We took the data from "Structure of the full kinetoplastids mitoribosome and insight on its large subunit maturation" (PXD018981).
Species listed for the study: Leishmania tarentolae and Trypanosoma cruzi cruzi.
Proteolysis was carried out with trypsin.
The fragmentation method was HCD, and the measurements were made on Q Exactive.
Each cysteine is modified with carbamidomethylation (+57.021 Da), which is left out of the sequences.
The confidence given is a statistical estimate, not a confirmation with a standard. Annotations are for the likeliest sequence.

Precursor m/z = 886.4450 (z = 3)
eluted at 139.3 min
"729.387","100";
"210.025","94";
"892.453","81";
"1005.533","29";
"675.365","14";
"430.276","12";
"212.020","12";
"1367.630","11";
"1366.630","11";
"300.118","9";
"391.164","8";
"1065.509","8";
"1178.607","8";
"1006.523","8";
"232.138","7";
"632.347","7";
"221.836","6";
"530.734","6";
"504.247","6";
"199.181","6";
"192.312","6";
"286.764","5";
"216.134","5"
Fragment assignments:
* 232.138 = y2 +GR
* 430.276 = y4 +VV
* 729.387 = y7 +PSD
* 892.453 = y8 +Y
* 1005.533 = y9 +I
* 1366.630 = y12 +DDM
* 216.134 = b2 +SK
* 675.365 = b7
* 1065.509 = b10 +FEN
* 1178.607 = b11 +I
* 300.118 = int PSD
* 504.247 = int FENI
* 1367.630 = y12+i
Suggested sequence: SKTSTAVFENILDDMIYPSDVVGR, 0.90
Modified residues: none | Formula: C116H185N29O40S | Explained intensity: 66% | Protein match: 40S ribosomal protein S7 (LtaPh_0104300, A0A640K785) | Location: 118-141 | Observed mass: 2656.313 Da